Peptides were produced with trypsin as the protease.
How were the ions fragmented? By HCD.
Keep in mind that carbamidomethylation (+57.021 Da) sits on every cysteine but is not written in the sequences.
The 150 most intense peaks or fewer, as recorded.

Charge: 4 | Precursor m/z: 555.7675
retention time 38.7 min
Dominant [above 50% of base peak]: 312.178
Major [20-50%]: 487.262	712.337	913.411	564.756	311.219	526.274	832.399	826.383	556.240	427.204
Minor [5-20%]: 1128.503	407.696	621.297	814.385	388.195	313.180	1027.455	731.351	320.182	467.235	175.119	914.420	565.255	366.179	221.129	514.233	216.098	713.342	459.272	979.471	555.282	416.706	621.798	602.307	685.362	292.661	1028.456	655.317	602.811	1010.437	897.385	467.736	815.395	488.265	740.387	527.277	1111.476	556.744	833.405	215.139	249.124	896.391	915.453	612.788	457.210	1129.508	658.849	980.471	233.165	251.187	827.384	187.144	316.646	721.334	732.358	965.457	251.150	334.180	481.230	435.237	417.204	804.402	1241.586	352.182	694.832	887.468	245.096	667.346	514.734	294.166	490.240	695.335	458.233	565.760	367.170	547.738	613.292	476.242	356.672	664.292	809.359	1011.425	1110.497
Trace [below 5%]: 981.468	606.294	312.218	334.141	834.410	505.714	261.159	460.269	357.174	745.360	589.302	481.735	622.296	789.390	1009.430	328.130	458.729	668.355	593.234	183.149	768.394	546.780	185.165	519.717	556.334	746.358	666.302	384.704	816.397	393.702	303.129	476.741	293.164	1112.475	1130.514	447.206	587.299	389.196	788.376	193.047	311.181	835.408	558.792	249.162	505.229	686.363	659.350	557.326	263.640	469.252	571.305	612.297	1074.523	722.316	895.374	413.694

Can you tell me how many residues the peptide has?
It has 20 residues.

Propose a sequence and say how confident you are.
{"SGSRVPM[+15.9949]TFITNSNGEVDHR": "high"}

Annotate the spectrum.
y1 175.12, y2 312.18, y3 427.20, y4 526.27, y4^2 263.64, y5 655.32, y6 712.34, y6^2 356.67, y7 826.38, y7^2 413.69, y8 913.41, y8^2 457.21, y9 1027.46, y9^2 514.23, y10 1128.50, y10^2 564.76, y11 1241.59, y11^2 621.30, y12^2 694.83, y13^2 745.36, b4 388.20, b5 487.26, b6^2 292.66, b7 731.35, b7^2 366.18, b8 832.40, b8^2 416.71, b9 979.47, b9^2 490.24, b10^2 546.78, y2-18 294.17, y7-17 809.36, y8-17 896.39, y9-17 1010.44, y9-18^2 505.23, y9-17^2 505.71, y10-18 1110.50, y10-17 1111.48, y11-18^2 612.30, y11-17^2 612.79, b5-18 469.25, b8-18 814.39, b8-18^2 407.70, b9-18^2 481.23, a8 804.40, internal IT-28 187.14, internal IT 215.14, internal TN 216.10, internal TF-28 221.13, internal FI-28 233.17, internal PM[+15.9949] 245.10, internal TF 249.12, internal FI 261.16, internal TNS 303.13, internal PM[+15.9949]TFI 606.29, b6^2 isotope 293.16, y2 isotope 313.18, y6^2 isotope 357.17, b4 isotope 389.20, b8^2 isotope 417.20, b9-18^2 isotope 481.74, b5 isotope 488.27, y9^2 isotope 514.73, y4 isotope 527.28, y10^2 isotope 565.26, y10^2 2nd isotope 565.76, y11-17^2 isotope 613.29, y11^2 isotope 621.80, y11^2 2nd isotope 622.30, y12^2 isotope 695.34, y6 isotope 713.34, b7 isotope 732.36, b8-18 isotope 815.40, b8-18 2nd isotope 816.40, y7 isotope 827.38, b8 isotope 833.41, b8 2nd isotope 834.41, b8 3rd isotope 835.41, y8 isotope 914.42, b9 isotope 980.47, b9 2nd isotope 981.47, y9 isotope 1028.46, y10-17 isotope 1112.48, y10 isotope 1129.51, y10 2nd isotope 1130.51

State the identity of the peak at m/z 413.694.
Ion y7^2 is the peak at m/z 413.694: the last 7 residues (NGEVDHR), charge 2+.